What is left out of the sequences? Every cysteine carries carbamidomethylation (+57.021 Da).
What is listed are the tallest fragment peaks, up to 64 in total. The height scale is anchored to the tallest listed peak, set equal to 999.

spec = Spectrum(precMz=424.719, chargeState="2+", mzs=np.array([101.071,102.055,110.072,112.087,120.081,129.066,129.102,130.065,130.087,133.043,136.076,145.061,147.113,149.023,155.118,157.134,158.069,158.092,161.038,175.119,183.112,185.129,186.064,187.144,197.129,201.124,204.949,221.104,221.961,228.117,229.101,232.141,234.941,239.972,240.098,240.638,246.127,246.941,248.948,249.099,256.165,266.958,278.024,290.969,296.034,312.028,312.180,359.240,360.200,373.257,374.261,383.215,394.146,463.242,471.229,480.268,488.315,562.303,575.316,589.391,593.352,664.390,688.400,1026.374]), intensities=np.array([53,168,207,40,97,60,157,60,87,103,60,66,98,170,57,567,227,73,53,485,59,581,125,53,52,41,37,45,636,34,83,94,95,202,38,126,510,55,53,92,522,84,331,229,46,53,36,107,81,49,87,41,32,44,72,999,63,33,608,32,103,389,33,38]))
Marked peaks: 175.119: y1, 359.240: y3, 575.316: y5, 688.400: y6, 158.092: y1-NH3, 133.043: a1, 246.127: a2, 102.055: immonium E, 112.087: immonium R-NH3
Suggested sequence: CISELAR [very likely]
PTMs: only the fixed ones
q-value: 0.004
Precursor neutral mass: 847.423 Da
Order not fixed by the main ion series: S3-E4, L5-A6

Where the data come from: For digestion, trypsin was used. The experiment used Orbitrap Fusion as its mass spectrometer. Processing: isotope clusters collapsed and converted to charge 1; other peaks left as measured.